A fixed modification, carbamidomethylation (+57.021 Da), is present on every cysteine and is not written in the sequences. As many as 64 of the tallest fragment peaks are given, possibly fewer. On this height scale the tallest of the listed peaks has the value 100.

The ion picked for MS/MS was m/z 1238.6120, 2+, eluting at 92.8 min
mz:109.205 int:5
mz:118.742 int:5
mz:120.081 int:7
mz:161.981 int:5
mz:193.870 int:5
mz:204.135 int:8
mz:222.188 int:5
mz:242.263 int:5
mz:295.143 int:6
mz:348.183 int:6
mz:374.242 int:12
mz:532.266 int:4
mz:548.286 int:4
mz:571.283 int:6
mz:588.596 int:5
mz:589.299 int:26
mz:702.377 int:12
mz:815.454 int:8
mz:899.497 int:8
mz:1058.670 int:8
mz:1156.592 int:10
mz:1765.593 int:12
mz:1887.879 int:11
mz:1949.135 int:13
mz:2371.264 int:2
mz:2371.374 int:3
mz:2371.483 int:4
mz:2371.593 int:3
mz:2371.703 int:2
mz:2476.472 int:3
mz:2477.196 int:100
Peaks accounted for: 204.135 y(2); 348.183 y(4); 532.266 y(6); 589.299 y(7); 702.377 y(8); 815.454 y(9); 295.143 b(2); 571.283 y(7)-H2O; 120.081 imm. F
Proposed peptide: FFMDTLIEADHPLMLIGPSGSGK (fairly high)
Modified residues: none
Chemical formula: C112H174N26O33S2
Calculated mass: 2475.2178 Da
Precursor mass error: -3.4 ppm
Explained intensity: 26%
Backbone bonds with an ion: 7 of 22
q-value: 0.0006
Protein: Male fertility factor kl5 (kl-5, Q5LJN5)
Organism: Drosophila melanogaster

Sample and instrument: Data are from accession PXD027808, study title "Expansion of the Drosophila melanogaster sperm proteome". The sample analysed here came from Drosophila melanogaster. Conditions of this sample: strain: w1118; material: sperm from seminal vesicles; time: 7 days old; medium: cornmeal medium. The digestion used trypsin. Which instrument? Q Exactive.